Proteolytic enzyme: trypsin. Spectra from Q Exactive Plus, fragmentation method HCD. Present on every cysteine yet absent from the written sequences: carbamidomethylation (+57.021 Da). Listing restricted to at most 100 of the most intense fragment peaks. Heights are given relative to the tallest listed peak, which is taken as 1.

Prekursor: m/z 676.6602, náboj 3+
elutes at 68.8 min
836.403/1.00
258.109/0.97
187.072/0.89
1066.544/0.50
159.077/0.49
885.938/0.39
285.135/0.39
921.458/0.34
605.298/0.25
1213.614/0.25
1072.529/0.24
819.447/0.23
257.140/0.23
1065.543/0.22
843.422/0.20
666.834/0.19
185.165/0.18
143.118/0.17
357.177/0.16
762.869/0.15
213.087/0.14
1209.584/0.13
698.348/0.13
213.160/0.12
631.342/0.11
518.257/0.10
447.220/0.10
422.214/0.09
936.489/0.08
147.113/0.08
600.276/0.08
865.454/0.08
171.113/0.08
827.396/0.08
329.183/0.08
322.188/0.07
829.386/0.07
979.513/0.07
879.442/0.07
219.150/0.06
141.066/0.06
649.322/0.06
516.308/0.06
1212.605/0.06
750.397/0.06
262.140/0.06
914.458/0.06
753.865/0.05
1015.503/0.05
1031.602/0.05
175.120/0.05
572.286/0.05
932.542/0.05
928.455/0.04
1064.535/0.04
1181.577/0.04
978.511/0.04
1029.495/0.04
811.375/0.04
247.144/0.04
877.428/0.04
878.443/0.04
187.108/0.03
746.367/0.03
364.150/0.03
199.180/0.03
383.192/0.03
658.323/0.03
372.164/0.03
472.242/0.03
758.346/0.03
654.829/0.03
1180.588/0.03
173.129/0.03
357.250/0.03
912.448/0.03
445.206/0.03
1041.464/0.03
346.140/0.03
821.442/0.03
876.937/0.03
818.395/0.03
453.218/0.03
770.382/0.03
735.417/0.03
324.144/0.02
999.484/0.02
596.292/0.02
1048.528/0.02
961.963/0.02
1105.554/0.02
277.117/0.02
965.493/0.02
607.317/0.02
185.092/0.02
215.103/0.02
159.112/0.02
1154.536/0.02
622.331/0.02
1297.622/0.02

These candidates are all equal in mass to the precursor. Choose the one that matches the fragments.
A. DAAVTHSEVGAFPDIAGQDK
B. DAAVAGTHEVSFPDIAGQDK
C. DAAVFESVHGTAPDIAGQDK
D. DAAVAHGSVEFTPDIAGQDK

It's C: DAAVFESVHGTAPDIAGQDK. Per candidate, the matched b and y ions number 14 for A, 14 for B, 22 for C and 14 for D.

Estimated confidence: 99%
Fragment annotation: 147.113 -> y1; 262.140 -> y2; 447.220 -> y4; 518.257 -> y5; 631.342 -> y6; 746.367 -> y7; 843.422 -> y8; 422.214 -> y8++; 914.458 -> y9; 1015.503 -> y10; 1072.529 -> y11; 1209.584 -> y12; 605.298 -> y12++; 654.829 -> y13++; 698.348 -> y14++; 762.869 -> y15++; 836.403 -> y16++; 885.938 -> y17++; 921.458 -> y18++; 187.072 -> b2; 258.109 -> b3; 357.177 -> b4; 596.292 -> y12-H2O++; 753.865 -> y15-H2O++; 827.396 -> y16-H2O++; 876.937 -> y17-H2O++; 877.428 -> y17-NH3++; 912.448 -> y18-H2O++; 159.077 -> a2; 329.183 -> a4; 143.118 -> int. AV-CO; 159.112 -> int. SV-CO; 171.113 -> int. AV; 185.092 -> int. PD-CO; 187.108 -> int. SV; 213.087 -> int. PD; 219.150 -> int. VF-CO; 247.144 -> int. VF; 277.117 -> int. FE; 346.140 -> int. FES-H2O; 364.150 -> int. FES